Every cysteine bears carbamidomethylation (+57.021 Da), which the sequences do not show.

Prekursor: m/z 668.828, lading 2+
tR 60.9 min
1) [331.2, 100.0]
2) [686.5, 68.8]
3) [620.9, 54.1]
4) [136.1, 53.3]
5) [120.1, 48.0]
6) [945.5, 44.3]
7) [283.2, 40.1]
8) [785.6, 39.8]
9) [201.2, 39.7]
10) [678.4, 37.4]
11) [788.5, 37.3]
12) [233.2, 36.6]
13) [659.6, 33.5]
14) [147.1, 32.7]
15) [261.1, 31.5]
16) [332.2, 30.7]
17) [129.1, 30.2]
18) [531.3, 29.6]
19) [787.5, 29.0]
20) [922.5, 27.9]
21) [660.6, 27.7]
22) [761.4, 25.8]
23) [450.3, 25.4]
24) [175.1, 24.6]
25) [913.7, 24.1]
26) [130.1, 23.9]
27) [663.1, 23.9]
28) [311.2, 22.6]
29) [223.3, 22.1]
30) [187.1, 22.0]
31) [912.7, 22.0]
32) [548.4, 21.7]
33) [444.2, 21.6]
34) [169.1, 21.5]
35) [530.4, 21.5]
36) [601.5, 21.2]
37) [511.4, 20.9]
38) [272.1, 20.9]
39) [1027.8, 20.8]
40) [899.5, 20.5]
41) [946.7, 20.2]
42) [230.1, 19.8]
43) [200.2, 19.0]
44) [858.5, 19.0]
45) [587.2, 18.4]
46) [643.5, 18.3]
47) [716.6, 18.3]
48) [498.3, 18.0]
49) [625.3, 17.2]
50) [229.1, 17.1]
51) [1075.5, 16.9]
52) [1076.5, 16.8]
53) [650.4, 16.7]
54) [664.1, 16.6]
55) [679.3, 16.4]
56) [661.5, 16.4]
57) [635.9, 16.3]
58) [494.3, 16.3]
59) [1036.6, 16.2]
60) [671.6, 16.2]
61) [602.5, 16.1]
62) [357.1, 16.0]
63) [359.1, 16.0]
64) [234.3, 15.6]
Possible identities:
  DIYSAADAAAAAAR (90%)
  EGLNDEFSLPSK via the M+1 peak (5%)
Modified residues: none | Elemental formula: C56H89N17O21 | Calculated monoisotopic mass: 1335.6419 Da | Intensity explained: 20% | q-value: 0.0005 | Protein's organism: Toxoplasma gondii | Neutral mass: 1335.641 Da
Fragment ions (top candidate): 136.1 (Y immonium), 945.5 (y11), 201.2 (a2), 659.6 (parent-18^2+), 787.5 (y9), 175.1 (y1), 530.4 (y6), 601.5 (y7), 946.7 (y11 M+1), 858.5 (y10), 716.6 (y8), 229.1 (b2)

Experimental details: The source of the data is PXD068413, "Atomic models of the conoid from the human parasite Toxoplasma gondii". Sample organism: Toxoplasma gondii. The sample was digested using trypsin. Note that the instrument was Orbitrap Eclipse. Fragment tolerance: 0.5 m/z.